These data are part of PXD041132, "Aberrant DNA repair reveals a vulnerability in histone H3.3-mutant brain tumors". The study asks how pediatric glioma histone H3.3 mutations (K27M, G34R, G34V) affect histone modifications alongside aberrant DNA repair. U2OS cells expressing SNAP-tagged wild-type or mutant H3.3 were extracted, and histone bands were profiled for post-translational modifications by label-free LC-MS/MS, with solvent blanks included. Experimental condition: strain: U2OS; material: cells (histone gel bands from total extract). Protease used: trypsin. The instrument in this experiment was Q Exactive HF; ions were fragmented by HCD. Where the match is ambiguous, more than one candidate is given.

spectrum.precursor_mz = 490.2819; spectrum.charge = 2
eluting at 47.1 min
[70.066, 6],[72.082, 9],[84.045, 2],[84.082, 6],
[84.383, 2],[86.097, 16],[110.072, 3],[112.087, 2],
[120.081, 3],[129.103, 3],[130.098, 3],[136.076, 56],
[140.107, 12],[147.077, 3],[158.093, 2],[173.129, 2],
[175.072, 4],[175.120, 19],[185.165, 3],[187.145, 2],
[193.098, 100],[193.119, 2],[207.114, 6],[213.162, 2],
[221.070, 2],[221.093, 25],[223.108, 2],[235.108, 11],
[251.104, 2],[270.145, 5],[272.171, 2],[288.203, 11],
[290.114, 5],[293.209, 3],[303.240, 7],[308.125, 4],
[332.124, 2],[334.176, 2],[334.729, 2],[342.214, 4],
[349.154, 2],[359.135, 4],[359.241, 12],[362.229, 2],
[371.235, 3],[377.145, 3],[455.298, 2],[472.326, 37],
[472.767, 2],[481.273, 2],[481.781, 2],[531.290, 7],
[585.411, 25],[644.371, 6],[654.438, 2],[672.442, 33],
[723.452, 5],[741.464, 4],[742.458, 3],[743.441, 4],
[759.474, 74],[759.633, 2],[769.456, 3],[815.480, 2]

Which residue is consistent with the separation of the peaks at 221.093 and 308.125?
The gap equals 87.032 and corresponds to serine (S), which has a residue mass of 87.032.

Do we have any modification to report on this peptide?
Yes. Mods: propionylation on K7.

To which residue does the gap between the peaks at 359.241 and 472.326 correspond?
The spacing comes out at 113.085. That corresponds to leucine or isoleucine (L/I), residue mass 113.084.

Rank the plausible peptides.
#1 GYSSLLK[+56.0262]R (0.90)

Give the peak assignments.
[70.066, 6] ?,[72.082, 9] ?,[84.045, 2] ?,[84.082, 6] ?,
[84.383, 2] ?,[86.097, 16] L/I immonium,[110.072, 3] ?,[112.087, 2] R-NH3 immonium,
[120.081, 3] ?,[129.103, 3] ?,[130.098, 3] ?,[136.076, 56] Y immonium,
[140.107, 12] ?,[147.077, 3] internal SS-CO,[158.093, 2] y1-NH3,[173.129, 2] ?,
[175.072, 4] internal SS,[175.120, 19] y1,[185.165, 3] ?,[187.145, 2] ?,
[193.098, 100] a2,[193.119, 2] ?,[207.114, 6] ?,[213.162, 2] ?,
[221.070, 2] ?,[221.093, 25] b2,[223.108, 2] internal YS-CO,[235.108, 11] ?,
[251.104, 2] internal YS,[270.145, 5] ?,[272.171, 2] ?,[288.203, 11] ?,
[290.114, 5] b3-H2O,[293.209, 3] y4²⁺,[303.240, 7] ?,[308.125, 4] b3,
[332.124, 2] ?,[334.176, 2] ?,[334.729, 2] ?,[342.214, 4] y2-NH3,
[349.154, 2] ?,[359.135, 4] ?,[359.241, 12] y2,[362.229, 2] ?,
[371.235, 3] y6-H2O²⁺,[377.145, 3] b4-H2O,[455.298, 2] y3-NH3,[472.326, 37] y3,
[472.767, 2] ?,[481.273, 2] ?,[481.781, 2] ?,[531.290, 7] ?,
[585.411, 25] y4,[644.371, 6] ?,[654.438, 2] y5-H2O,[672.442, 33] y5,
[723.452, 5] ?,[741.464, 4] y6-H2O,[742.458, 3] ?,[743.441, 4] ?,
[759.474, 74] y6,[759.633, 2] ?,[769.456, 3] ?,[815.480, 2] ?